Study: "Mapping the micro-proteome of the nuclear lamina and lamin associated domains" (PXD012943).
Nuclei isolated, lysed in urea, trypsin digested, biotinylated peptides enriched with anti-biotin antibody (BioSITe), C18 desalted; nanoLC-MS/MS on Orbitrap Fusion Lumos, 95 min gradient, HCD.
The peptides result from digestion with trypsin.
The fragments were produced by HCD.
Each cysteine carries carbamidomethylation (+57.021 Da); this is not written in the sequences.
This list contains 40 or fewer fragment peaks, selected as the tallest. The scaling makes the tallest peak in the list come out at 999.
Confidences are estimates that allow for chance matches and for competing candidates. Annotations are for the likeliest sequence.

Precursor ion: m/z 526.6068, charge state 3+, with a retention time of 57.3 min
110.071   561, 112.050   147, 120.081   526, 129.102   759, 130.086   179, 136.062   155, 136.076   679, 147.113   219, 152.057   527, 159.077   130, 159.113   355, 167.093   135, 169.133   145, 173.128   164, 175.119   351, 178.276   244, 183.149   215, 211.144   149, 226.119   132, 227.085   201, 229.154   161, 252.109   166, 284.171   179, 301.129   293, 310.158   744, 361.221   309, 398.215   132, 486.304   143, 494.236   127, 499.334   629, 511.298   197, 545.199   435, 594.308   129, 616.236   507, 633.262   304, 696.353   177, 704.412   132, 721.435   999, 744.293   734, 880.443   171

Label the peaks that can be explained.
[(147.113, "y1"), (284.171, "y2"), (398.215, "y3"), (511.298, "y4"), (721.435, "y6"), (361.221, "y6 2+"), (301.129, "b2"), (545.199, "b4"), (616.236, "b5"), (744.293, "b6"), (129.102, "y1-H2O"), (130.086, "y1-NH3"), (704.412, "y6-NH3"), (183.149, "internal-IP-CO"), (211.144, "internal-IP"), (252.109, "internal-NH"), (110.071, "Imm-H"), (136.076, "Imm-Y")]

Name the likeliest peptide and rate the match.
HYEDAQIPLLNHK (confidence 0.99)

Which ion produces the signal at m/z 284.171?
m/z 284.171 is assigned as y2, that is, the last 2 residues (HK), charge 1+.

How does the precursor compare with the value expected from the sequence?
Using the theoretical m/z of 526.6072, one obtains an error of -0.8 ppm.